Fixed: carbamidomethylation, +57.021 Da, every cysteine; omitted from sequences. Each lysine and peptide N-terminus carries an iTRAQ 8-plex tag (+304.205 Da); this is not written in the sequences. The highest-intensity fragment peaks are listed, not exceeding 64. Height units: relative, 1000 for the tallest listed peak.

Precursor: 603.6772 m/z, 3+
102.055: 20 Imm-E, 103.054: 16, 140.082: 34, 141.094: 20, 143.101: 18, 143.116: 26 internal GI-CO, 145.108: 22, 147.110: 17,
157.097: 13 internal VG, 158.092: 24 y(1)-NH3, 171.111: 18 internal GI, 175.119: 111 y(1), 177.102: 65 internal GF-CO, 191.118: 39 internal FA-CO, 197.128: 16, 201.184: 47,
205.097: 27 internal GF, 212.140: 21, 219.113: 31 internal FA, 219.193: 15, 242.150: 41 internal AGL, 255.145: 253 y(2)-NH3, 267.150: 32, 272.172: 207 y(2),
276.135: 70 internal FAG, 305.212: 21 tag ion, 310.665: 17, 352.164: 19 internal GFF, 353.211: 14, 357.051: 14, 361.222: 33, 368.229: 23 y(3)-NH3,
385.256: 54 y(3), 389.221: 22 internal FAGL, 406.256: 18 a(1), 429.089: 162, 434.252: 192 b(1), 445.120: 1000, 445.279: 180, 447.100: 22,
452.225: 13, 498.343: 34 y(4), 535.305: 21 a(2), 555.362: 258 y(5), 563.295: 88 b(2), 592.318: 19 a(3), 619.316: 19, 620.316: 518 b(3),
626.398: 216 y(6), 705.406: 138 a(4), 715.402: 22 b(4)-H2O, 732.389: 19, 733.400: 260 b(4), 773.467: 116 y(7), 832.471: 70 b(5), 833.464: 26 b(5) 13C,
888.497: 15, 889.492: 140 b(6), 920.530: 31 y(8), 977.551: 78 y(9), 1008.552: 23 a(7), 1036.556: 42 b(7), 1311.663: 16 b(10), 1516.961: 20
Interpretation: EEGIVGFFAGLIPR
Probability: 99%
Theoretical neutral mass: 1808.0139 Da
Cleavages seen: 13 of 13
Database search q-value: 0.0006
Protein: Mitochondrial carrier 2 (Mtch2, A0A8I6AK45)
Position in protein: 290-303
Neutral mass: 1808.010 Da
Order not shown by the fragments: none

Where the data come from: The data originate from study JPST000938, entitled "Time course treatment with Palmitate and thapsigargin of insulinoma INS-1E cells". Species sampled: Rattus rattus. Sample conditions: material: INS-1E insulinoma cells; strain: INS-1E. The protein sample was treated with trypsin for digestion. The mass spectrometer used was LTQ Orbitrap Velos, with HCD as the fragmentation method.